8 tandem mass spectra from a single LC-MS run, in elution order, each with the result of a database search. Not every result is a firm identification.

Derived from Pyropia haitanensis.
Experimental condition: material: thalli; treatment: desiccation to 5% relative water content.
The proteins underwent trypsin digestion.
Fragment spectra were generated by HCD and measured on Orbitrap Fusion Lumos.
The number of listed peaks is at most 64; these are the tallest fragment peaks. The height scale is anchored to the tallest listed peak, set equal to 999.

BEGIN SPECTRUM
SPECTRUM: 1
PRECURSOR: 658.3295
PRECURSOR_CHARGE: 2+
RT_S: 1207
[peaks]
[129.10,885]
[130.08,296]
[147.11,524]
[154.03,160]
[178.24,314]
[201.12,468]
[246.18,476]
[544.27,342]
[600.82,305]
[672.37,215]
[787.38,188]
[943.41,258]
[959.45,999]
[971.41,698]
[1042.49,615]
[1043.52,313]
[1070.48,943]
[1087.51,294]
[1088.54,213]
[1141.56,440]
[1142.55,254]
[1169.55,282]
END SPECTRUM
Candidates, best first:
- DLKGDDAYAVVK with a sodium ion in place of a proton (+21.982 Da); the site is not settled (90%)
Protein: Uncharacterized protein (I4F81_010554, A0ACC3CD92) | Position in protein: 14-25
Peak assignments:
y1-H2O 129.10
y1-NH3 130.08
y1 147.11
a2 201.12
y2 246.18
y10(2+) 544.27
y11(2+) 600.82
y9 959.45
b9 971.41
a10 1042.49
b10 1070.48
b11 1169.55

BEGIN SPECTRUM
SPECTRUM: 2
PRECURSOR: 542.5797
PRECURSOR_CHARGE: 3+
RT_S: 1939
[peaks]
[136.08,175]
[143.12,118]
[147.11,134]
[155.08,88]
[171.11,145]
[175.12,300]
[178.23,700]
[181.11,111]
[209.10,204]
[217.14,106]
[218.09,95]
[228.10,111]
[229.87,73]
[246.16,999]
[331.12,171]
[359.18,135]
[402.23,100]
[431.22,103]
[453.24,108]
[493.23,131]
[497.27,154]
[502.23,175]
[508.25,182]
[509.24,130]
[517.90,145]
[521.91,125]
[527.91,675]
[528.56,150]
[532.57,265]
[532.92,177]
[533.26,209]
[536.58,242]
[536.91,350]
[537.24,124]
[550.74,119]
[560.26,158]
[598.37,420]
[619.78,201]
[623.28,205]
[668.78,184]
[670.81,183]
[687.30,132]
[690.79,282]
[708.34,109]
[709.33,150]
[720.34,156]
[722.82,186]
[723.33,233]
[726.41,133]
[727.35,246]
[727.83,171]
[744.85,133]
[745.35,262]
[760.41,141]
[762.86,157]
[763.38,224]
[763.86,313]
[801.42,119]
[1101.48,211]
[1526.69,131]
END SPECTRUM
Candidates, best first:
- HAVQLSTIDDFDAR + a calcium ion in place of two protons (+37.947 Da) (site open) (40%)
Peak assignments:
y1 175.12
a2 181.11
b2 209.10
y2 246.16
b9-H2O(2+) 493.23
b9(2+) 502.23
y4 508.25
parent-H2O(3+) 536.58
parent-NH3(3+) 536.91
b10-H2O(2+) 550.74
y5 623.28
b12(2+) 690.79
y13(2+) 744.85

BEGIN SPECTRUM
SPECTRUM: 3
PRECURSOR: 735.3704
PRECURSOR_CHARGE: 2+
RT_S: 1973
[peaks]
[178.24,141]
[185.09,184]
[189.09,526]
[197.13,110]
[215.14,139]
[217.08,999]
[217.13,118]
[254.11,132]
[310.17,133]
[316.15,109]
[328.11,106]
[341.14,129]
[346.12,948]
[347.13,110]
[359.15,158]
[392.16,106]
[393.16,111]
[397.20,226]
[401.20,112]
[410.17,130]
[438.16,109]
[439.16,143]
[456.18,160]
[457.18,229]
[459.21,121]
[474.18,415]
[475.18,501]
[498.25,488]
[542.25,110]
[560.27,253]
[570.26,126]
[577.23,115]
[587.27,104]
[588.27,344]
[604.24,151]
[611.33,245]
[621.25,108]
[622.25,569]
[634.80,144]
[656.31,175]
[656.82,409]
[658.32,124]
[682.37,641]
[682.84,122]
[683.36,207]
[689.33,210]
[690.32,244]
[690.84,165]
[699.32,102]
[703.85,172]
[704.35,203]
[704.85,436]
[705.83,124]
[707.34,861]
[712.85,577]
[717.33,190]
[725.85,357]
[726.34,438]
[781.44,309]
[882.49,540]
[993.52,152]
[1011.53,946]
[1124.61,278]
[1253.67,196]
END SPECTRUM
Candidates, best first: none found

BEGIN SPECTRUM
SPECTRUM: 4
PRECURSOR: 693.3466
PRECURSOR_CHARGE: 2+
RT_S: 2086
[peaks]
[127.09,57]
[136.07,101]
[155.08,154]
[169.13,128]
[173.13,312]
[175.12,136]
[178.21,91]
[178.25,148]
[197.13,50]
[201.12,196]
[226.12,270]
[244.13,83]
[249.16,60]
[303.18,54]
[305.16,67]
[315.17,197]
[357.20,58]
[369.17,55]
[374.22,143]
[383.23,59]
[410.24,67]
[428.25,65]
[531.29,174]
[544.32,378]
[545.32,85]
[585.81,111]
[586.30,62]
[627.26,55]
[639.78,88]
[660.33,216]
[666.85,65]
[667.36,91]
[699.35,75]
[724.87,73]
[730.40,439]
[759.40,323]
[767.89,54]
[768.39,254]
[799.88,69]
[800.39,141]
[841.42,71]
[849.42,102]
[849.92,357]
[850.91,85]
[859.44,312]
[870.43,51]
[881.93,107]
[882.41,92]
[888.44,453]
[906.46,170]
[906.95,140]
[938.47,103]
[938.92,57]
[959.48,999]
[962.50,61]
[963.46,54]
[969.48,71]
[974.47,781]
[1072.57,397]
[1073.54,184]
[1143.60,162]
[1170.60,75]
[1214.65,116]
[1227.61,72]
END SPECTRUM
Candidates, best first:
- GTGPVDEWGIAGAR (99%)
Explained intensity: 26% | Bond coverage: 10 of 13 | Termini: one end was not made by the enzyme
Peak assignments:
y1 175.12
y3 303.18
y4 374.22
y6 544.32
y11(2+) 585.81
y7 730.40
y8 859.44
y9 974.47
y10 1073.54
y11 1170.60
y12 1227.61

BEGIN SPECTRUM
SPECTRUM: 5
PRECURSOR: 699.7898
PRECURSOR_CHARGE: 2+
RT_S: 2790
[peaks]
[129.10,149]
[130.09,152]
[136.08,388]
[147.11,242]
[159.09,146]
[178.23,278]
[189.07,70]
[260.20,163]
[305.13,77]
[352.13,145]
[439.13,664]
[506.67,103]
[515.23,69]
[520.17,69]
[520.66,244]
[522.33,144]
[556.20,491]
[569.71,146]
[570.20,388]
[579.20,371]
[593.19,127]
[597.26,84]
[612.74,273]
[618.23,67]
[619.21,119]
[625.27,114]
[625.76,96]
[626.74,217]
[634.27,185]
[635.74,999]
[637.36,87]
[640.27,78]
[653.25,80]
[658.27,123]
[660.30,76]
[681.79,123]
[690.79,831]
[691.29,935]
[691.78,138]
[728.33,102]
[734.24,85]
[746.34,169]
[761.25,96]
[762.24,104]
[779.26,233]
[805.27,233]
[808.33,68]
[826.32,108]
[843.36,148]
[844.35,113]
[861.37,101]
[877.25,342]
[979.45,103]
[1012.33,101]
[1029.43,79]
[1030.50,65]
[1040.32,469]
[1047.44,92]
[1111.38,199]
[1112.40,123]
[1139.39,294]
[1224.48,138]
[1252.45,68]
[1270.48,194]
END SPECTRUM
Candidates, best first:
- MGYWDADYVIK with a calcium ion in place of two protons (+37.947 Da); the site is not settled (90%)
Peak assignments:
y1-H2O 129.10
y1-NH3 130.09
Y immonium 136.08
y1 147.11
W immonium 159.09
b2 189.07
y2 260.20
b3 352.13
y8-H2O(2+) 515.23
y4 522.33
y10-H2O(2+) 625.27
y10-NH3(2+) 625.76
y10(2+) 634.27
y5-NH3 658.27
parent-H2O(2+) 690.79
parent-NH3(2+) 691.29
y6-H2O 728.33
y6 746.34
y7-H2O 843.36
y7-NH3 844.35
y7 861.37
b7 877.25
a8 1012.33
y8-H2O 1029.43
b8 1040.32
y8 1047.44
b9 1139.39
a10 1224.48
b10 1252.45

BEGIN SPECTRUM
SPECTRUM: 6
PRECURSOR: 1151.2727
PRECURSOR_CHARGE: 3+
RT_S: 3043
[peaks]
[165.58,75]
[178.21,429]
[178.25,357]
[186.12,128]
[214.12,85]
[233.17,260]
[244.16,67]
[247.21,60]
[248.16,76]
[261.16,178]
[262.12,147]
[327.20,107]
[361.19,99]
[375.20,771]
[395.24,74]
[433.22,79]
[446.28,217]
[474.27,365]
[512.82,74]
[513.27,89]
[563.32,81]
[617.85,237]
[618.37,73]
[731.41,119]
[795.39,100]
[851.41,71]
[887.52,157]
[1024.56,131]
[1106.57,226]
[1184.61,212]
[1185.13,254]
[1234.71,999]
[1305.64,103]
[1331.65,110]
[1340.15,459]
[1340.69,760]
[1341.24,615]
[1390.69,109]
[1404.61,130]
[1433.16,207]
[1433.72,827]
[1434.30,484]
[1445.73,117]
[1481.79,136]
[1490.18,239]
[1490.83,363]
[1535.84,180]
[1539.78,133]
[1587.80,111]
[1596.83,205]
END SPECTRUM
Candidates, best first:
- IFNVLGEPVDNLGPVNSESTLPIHRPAPAFTK with a sodium ion in place of a proton (+21.982 Da) (unlocalised) (40%)
Peak assignments:
a2 233.17
y2 248.16
b2 261.16
internal NVL 327.20
internal FNV 361.19
b3 375.20
a4 446.28
b4 474.27
y5 563.32
y11(2+) 617.85
y7 731.41
b7 795.39
y8 887.52
y9 1024.56
b10 1106.57
y11 1234.71
b13 1390.69
y30-NH3(2+) 1587.80

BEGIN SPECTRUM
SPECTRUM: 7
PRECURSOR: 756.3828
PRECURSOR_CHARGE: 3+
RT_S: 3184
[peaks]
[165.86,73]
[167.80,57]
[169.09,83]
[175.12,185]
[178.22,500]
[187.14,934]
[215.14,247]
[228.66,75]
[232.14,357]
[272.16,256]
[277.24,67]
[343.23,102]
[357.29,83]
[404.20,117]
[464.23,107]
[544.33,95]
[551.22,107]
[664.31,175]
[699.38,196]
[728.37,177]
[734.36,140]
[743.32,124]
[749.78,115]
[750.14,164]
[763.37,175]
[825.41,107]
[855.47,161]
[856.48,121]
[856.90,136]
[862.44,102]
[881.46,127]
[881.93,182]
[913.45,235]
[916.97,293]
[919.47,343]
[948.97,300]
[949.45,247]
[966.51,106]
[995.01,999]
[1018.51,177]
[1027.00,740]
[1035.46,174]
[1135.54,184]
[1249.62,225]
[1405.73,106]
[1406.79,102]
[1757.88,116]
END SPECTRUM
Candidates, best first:
- TIGVALNLESDNVGVVLM[Oxidation]GDGR with a sodium ion in place of a proton (+21.982 Da) (unlocalised) (90%)
Peak assignments:
y1 175.12
a2 187.14
b2 215.14
y2 232.14
b3 272.16
y5 551.22
y6 664.31
y7-CH4SO 699.38
y7 763.37
y9-CH4SO 855.47
y16(2+) 856.90
y8 862.44
y17(2+) 913.45
y9 919.47
y18(2+) 948.97
y20-CH4SO(2+) 995.01
y20-NH3(2+) 1018.51
y20(2+) 1027.00
b11 1135.54
b12 1249.62

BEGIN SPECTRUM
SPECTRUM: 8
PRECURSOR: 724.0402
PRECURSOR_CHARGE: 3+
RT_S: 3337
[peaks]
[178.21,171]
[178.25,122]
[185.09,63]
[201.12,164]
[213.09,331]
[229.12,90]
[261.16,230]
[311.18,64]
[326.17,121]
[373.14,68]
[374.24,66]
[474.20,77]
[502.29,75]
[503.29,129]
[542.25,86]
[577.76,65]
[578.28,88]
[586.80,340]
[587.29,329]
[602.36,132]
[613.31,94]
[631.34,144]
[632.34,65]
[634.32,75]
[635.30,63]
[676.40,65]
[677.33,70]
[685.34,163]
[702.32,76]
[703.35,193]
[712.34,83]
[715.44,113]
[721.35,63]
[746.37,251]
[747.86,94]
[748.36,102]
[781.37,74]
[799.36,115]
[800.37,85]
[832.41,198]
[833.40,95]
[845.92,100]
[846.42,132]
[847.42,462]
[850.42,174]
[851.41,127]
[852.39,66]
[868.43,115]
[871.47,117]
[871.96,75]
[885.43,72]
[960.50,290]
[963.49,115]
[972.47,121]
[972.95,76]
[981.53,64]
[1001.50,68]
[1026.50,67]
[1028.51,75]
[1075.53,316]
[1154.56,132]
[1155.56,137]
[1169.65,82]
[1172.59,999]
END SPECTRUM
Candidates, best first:
- LTQGTFSFLPDLTDEQINK selected as M+3 (99%)
Explained intensity: 50% | Bond coverage: 9 of 18 | Protein: Ribulose bisphosphate carboxylase small subunit (rbcS, Q760T4) | Position in protein: 3-21
Peak assignments:
internal PD-CO 185.09
internal DL-CO 201.12
internal PD 213.09
internal DL 229.12
y2 261.16
b3-NH3 326.17
y3 374.24
y4 502.29
y4 isotope 503.29
internal PDLTD 542.25
y10-NH3(2+) 578.28
y10(2+) 586.80
y5 631.34
y6 746.37
y7 847.42
y8 960.50
y9 1075.53
y10-H2O 1154.56
y10-NH3 1155.56
y10 1172.59